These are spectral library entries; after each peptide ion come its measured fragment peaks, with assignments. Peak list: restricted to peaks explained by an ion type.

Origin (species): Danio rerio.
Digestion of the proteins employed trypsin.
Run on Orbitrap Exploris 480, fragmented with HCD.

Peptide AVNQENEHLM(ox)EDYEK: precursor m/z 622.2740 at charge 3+
- 110.071 : 99 (immonium H)
- 129.102 : 296 (y1-H2O)
- 130.086 : 116 (y1-NH3)
- 136.076 : 106 (immonium Y)
- 143.118 : 999 (a2)
- 147.113 : 236 (y1)
- 171.113 : 233 (b2)
- 214.120 : 37 (int VN)
- 243.109 : 125 (int NQ)
- 258.145 : 68 (y2-H2O)
- 276.156 : 66 (y2)
- 285.160 : 35 (b3)
- 372.151 : 36 (int NQE)
- 439.220 : 150 (y3)
- 540.739 : 36 (y8++)
- 554.236 : 99 (y4)
- 605.264 : 39 (y9++)
- 662.287 : 82 (y10++)
- 683.296 : 74 (y5)
- 717.798 : 55 (y11-H2O++)
- 718.295 : 57 (y11-NH3++)
- 726.796 : 87 (y11++)
- 781.822 : 33 (y12-H2O++)
- 782.321 : 94 (y12-NH3++)
- 815.854 : 102 (y13-CH4SO++)
- 830.331 : 133 (y6)
- 839.338 : 98 (y13-NH3++)
- 847.854 : 123 (y13++)
- 943.400 : 84 (y7)
- 1016.469 : 56 (y8-CH4SO)
- 1080.463 : 74 (y8)
- 1323.553 : 44 (y10)
Chance of being right: 99%

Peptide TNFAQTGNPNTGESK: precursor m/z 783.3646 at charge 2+
- 120.081 : 168 (immonium F)
- 129.102 : 46 (y1-H2O)
- 147.113 : 44 (y1)
- 172.071 : 52 (int GN)
- 188.103 : 60 (a2)
- 191.118 : 55 (int FA-CO)
- 198.088 : 37 (b2-H2O)
- 199.072 : 34 (b2-NH3)
- 200.104 : 33 (int AQ)
- 212.103 : 53 (int NP)
- 216.098 : 999 (b2)
- 219.113 : 63 (int FA)
- 234.147 : 142 (y2)
- 262.120 : 47 (int NF)
- 313.151 : 34 (int PNT)
- 333.158 : 28 (int NFA)
- 345.155 : 42 (b3-H2O)
- 346.139 : 61 (b3-NH3)
- 363.167 : 462 (b3)
- 416.193 : 37 (b4-H2O)
- 417.177 : 83 (b4-NH3)
- 420.210 : 136 (y4)
- 434.204 : 148 (b4)
- 499.215 : 88 (int PNTGE)
- 521.258 : 165 (y5)
- 545.237 : 44 (b5-NH3)
- 557.761 : 41 (y11-H2O++)
- 558.259 : 45 (y11-NH3++)
- 562.261 : 43 (b5)
- 586.249 : 38 (int PNTGES)
- 635.304 : 48 (y6)
- 663.306 : 29 (b6)
- 667.306 : 28 (y13-NH3++)
- 714.339 : 73 (y7-H2O)
- 715.330 : 88 (y7-NH3)
- 732.353 : 881 (y7)
- 846.396 : 109 (y8)
- 903.419 : 439 (y9)
- 987.446 : 62 (y10-NH3)
- 1004.466 : 561 (y10)
- 1114.523 : 65 (y11-H2O)
- 1115.501 : 257 (y11-NH3)
- 1132.526 : 219 (y11)
- 1185.557 : 41 (y12-H2O)
- 1186.545 : 63 (y12-NH3)
- 1203.564 : 278 (y12)
- 1350.635 : 82 (y13)
Chance of being right: 99%